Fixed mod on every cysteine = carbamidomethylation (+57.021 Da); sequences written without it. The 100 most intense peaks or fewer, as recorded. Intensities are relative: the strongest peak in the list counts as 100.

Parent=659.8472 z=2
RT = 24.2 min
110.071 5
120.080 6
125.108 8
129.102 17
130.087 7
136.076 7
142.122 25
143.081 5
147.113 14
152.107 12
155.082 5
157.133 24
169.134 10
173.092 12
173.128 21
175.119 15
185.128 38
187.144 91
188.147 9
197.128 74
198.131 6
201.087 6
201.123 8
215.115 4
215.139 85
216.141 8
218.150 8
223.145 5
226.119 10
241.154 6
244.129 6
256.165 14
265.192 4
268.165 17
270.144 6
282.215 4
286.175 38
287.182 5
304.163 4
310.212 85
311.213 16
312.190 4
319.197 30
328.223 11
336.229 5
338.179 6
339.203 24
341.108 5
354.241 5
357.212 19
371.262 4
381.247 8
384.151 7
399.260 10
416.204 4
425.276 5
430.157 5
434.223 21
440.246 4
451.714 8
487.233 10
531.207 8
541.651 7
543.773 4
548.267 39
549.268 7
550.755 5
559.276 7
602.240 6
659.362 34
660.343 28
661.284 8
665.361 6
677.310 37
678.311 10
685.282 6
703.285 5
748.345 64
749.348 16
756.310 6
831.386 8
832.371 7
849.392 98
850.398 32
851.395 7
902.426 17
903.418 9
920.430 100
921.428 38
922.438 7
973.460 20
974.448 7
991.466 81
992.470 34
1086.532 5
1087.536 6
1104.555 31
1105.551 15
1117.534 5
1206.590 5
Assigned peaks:
* 129.102 = y1-H2O+
* 130.087 = y1-NH3+
* 143.081 = AA internal
* 147.113 = y1+
* 155.082 = AT-H2O internal
* 157.133 = LA-CO internal
* 173.092 = AT internal
* 185.128 = LA internal
* 187.144 = a2+
* 188.147 = a2+ M+1
* 197.128 = b2-H2O+
* 198.131 = b2-H2O+ M+1
* 201.087 = AE internal
* 201.123 = y2-NH3+
* 215.139 = b2+
* 216.141 = b2+ M+1
* 218.150 = y2+
* 226.119 = AAT-H2O internal
* 244.129 = AAT internal
* 256.165 = LAA internal
* 268.165 = TLA-H2O internal
* 286.175 = TLA internal
* 310.212 = b3-H2O+
* 311.213 = b3-H2O+ M+1
* 319.197 = y3+
* 328.223 = b3+
* 357.212 = TLAA internal
* 371.262 = a4+
* 381.247 = b4-H2O+
* 399.260 = b4+
* 430.157 = AEND internal
* 434.223 = y4+
* 451.714 = y9-H2O++
* 487.233 = y10-H2O++
* 543.773 = y11-H2O++
* 548.267 = y5+
* 549.268 = y5+ M+1
* 677.310 = y6+
* 678.311 = y6+ M+1
* 748.345 = y7+
* 749.348 = y7+ M+1
* 831.386 = y8-H2O+
* 832.371 = y8-NH3+
* 849.392 = y8+
* 850.398 = y8+ M+1
* 851.395 = y8+ M+2
* 902.426 = y9-H2O+
* 920.430 = y9+
* 921.428 = y9+ M+1
* 922.438 = y9+ M+2
* 973.460 = y10-H2O+
* 974.448 = y10-NH3+
* 991.466 = y10+
* 992.470 = y10+ M+1
* 1086.532 = y11-H2O+
* 1087.536 = y11-NH3+
* 1104.555 = y11+
* 1105.551 = y11+ M+1
Putative IDs:
1) LTLAATAENDTAK [near certain]
Chemical formula: C55H95N15O22
Intensity explained: 80%
Precursor neutral mass: 1317.680 Da
Residues the ladder does not order: L1-T2

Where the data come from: Protease used: trypsin. Instrument = Q Exactive; fragmentation = HCD.